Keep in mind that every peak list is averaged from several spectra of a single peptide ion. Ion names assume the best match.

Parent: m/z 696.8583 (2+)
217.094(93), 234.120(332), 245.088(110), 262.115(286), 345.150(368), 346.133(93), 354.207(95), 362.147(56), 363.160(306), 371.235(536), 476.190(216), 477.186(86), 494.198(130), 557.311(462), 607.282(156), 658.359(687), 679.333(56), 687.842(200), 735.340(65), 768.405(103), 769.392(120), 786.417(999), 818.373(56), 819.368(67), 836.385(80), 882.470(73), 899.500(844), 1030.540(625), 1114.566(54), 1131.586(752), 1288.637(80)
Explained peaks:
a(2): 234.120
b(2)-NH3: 245.088
b(2): 262.115
b(3)-H2O: 345.150
b(3)-NH3: 346.133
y(3)-NH3: 354.207
b(3): 363.160
y(3): 371.235
b(4)-H2O: 476.190
b(4)-H2O 13C: 477.186
b(4): 494.198
y(4): 557.311
b(5): 607.282
y(5): 658.359
precursor-H2O^2: 687.842
b(6): 735.340
y(6)-H2O: 768.405
y(6)-NH3: 769.392
y(6): 786.417
b(7)-H2O: 818.373
b(7)-NH3: 819.368
b(7): 836.385
y(7)-NH3: 882.470
y(7): 899.500
y(8): 1030.540
y(9)-NH3: 1114.566
y(9): 1131.586
Rank 1: NFTMLQTWPVR [confident, 99%]
Calculated mass: 1391.7020 Da
Backbone bonds with an ion: 7 of 10

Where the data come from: The sample comes from Zea mays. Fragmentation = CID.